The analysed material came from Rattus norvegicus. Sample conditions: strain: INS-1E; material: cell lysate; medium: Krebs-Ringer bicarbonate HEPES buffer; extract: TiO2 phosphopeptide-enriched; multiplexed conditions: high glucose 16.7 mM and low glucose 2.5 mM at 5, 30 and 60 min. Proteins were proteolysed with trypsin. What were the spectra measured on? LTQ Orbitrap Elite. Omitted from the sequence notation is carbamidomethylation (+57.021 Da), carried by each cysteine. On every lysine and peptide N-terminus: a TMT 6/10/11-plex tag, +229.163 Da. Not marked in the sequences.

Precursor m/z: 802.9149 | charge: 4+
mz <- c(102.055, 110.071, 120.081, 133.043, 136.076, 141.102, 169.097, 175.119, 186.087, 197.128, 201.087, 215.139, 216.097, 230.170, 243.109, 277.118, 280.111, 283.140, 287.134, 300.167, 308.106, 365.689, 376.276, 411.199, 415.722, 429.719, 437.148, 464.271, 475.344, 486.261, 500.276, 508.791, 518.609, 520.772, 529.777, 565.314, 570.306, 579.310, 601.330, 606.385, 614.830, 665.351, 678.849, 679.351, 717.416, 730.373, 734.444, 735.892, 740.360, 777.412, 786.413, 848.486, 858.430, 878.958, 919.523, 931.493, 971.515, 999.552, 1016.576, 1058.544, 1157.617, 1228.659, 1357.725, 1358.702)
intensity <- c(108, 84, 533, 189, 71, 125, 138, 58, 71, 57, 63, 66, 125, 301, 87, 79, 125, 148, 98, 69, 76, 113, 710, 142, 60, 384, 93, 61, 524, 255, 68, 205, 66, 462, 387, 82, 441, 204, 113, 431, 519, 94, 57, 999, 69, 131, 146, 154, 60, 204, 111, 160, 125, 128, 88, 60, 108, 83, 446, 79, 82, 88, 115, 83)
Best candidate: AYHEQLSVAEITNACFEPANQMVK 99%
Calculated monoisotopic mass: 3207.6099 Da
Matched intensity: 93%
Measured neutral mass: 3207.630 Da
Peak assignments:
ion	m/z
E immonium	102.055
H immonium	110.071
F immonium	120.081
C(cam) immonium	133.043
Y immonium	136.076
int. PA-CO	141.102
int. PA	169.097
int. NA	186.087
int. IT-H2O	197.128
int. AE	201.087
int. IT	215.139
int. TN	216.097
whole tag	230.170
int. NQ	243.109
int. FE	277.118
int. CF-CO	280.111
int. PAN	283.140
int. TNA	287.134
int. CF	308.106
b4(2+)	365.689
y1	376.276
int. PANQ	411.199
b5(2+)	429.719
int. CFE	437.148
b2	464.271
y2	475.344
b6(2+)	486.261
y7-NH3(2+)	500.276
y7(2+)	508.791
b7-H2O(2+)	520.772
b7(2+)	529.777
b8-H2O(2+)	570.306
b8(2+)	579.310
b3	601.330
y3	606.385
b9(2+)	614.830
b10(2+)	679.351
y4-NH3	717.416
b4	730.373
y4	734.444
b11(2+)	735.892
b12-H2O(2+)	777.412
b12(2+)	786.413
y5	848.486
b5	858.430
b14(2+)	878.958
y6	919.523
b6	971.515
y7-NH3	999.552
y7	1016.576
b7	1058.544
b8	1157.617
b9	1228.659